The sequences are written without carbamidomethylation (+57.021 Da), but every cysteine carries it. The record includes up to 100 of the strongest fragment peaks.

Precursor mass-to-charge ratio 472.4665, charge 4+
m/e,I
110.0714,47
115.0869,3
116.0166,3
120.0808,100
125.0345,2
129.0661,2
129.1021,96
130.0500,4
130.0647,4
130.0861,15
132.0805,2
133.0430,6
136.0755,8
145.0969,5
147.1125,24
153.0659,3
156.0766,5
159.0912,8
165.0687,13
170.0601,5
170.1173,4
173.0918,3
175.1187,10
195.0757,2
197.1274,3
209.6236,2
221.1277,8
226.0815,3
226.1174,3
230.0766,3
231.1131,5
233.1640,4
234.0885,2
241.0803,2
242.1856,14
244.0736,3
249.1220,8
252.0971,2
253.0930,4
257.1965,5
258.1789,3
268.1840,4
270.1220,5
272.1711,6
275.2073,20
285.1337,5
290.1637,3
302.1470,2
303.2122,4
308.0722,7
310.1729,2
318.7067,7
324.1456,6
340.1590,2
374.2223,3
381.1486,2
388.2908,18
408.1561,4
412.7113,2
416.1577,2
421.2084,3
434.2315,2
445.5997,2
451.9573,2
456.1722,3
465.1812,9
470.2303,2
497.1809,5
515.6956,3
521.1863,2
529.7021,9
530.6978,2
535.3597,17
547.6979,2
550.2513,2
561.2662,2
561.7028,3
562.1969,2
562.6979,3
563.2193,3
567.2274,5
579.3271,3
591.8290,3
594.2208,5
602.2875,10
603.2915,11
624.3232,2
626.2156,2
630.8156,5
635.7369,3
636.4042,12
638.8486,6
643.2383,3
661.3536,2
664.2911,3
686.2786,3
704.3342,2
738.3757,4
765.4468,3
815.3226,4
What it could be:
1. M(ox)CTAFHDNEETFLKK | 99%
Modifications: oxidation on M1
Calculated monoisotopic mass: 1885.8339 Da
Mass error: +1.6 ppm
Protein's organism: Homo sapiens
Measured neutral mass: 1885.837 Da
Labelled peaks:
imm H 110.0714
imm F 120.0808
y1-H2O 129.1021
y1-NH3 130.0861
imm C(cam) 133.0430
internal-TA-CO 145.0969
y1 147.1125
internal-TA 173.0918
internal-TF-CO 221.1277
internal-DN 230.0766
internal-TF-H2O 231.1131
internal-LK 242.1856
b2-CH4SO 244.0736
internal-TF 249.1220
internal-HD 253.0930
y2-H2O 257.1965
y2-NH3 258.1789
y4(2+) 268.1840
y2 275.2073
internal-FH 285.1337
b2 308.0722
y5(2+) 318.7067
y6-H2O(2+) 374.2223
y3 388.2908
b4-CH4SO 416.1577
b8(2+) 497.1809
y4 535.3597
b9(2+) 561.7028
b10(2+) 626.2156
y10(2+) 630.8156
y5 636.4042
y6 765.4468

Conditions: Sampled organism(s): Homo sapiens. Sample details: material: urine; clinical group: healthy; extract: protein fraction (ultrafiltration retentate, digested); fraction: fraction 7-9; method: LC-MS/MS, Q Exactive. MS2 fragmentation method: HCD.